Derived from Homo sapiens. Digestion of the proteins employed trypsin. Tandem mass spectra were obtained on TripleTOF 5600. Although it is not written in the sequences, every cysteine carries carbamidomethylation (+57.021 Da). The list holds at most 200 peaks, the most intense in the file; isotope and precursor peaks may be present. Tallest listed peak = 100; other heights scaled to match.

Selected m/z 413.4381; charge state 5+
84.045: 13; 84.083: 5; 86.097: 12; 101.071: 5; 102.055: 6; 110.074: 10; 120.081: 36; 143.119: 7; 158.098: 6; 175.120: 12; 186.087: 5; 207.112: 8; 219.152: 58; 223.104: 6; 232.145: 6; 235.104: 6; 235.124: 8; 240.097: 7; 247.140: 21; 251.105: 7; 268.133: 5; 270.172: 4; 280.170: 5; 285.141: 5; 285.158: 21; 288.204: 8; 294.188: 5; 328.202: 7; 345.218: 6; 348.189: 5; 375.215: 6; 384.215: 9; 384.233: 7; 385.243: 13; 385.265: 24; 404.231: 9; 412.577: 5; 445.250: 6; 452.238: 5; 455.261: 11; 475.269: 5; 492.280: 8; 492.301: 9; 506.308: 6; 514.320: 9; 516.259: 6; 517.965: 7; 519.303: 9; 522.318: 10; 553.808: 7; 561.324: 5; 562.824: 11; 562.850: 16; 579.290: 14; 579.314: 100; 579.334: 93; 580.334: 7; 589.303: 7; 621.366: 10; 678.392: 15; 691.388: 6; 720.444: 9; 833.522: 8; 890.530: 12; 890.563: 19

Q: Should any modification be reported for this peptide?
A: Modifications to report: none.

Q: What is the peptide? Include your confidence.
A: NAVVQGLEQPHGLVVHPLR
Estimated confidence: 99%

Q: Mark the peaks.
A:
84.045  imm(E-H2O)
86.097  imm(L/I)
101.071  imm(Q)
102.055  imm(E)
110.074  imm(H)
175.120  y1
186.087  b2
268.133  b3-NH3
285.158  b3
288.204  y2
384.233  b4
514.320  y9 2+
517.965  y14 3+
522.318  y4
562.850  y10 2+
691.388  y12 2+
720.444  y6
833.522  y7
890.563  y8

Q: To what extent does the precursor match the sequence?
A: theoretical_mz=413.4360; error=+5.1 ppm.

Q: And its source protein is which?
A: Prolow-density lipoprotein receptor-related protein 1 (LRP1, Q07954), residues 1695 to 1713.

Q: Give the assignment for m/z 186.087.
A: The ion b2 gives the peak at m/z 186.087; it corresponds to the first 2 residues (NA), charge 1+.